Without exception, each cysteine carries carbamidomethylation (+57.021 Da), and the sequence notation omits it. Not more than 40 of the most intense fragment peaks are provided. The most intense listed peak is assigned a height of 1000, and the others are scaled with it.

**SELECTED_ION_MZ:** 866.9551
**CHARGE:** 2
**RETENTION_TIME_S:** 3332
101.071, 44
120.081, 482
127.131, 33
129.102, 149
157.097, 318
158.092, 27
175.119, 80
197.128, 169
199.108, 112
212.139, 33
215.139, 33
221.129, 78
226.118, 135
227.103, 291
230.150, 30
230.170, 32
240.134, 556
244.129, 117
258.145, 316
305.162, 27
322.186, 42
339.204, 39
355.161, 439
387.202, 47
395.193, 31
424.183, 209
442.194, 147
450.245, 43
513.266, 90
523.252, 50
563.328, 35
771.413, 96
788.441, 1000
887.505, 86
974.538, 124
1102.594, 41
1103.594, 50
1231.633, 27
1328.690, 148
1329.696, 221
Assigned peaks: 175.119 [y1+], 322.186 [y2+], 450.245 [y3+], 563.328 [y4+], 788.441 [y7+], 887.505 [y8+], 974.538 [y9+], 1102.594 [y10+], 1231.633 [y11+], 1328.690 [y12+], 157.097 [b1+], 258.145 [b2+], 158.092 [y1-NH3+], 305.162 [y2-NH3+], 771.413 [y7-NH3+], 240.134 [b2-H2O+], 387.202 [b3-H2O+], 129.102 [a1+], 230.150 [a2+], 197.128 [internal VP], 199.108 [internal PE-CO], 226.118 [internal PGA], 227.103 [internal PE], 339.204 [internal PGAL], 355.161 [internal PEQ], 442.194 [internal PEQS], 101.071 [Imm-Q], 120.081 [Imm-F], 1103.594 [y10+ iso1], 1329.696 [y12+ iso1]
What it could be:
  [+43.0058]-LTFPEQSVPGALQFR (99%)
Mods: carbamylation on the N-terminus; Formula: C79H121N21O23; Calculated monoisotopic mass: 1731.8944 Da; Precursor error: +0.7 ppm; Matched intensity: 88%; Bond coverage: 12 of 14; Observed mass: 1731.896 Da; Stretches of unproven order: P9-A11

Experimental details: Sampled organism(s): Homo sapiens. Enzyme: trypsin. Note that fragmentation was by HCD.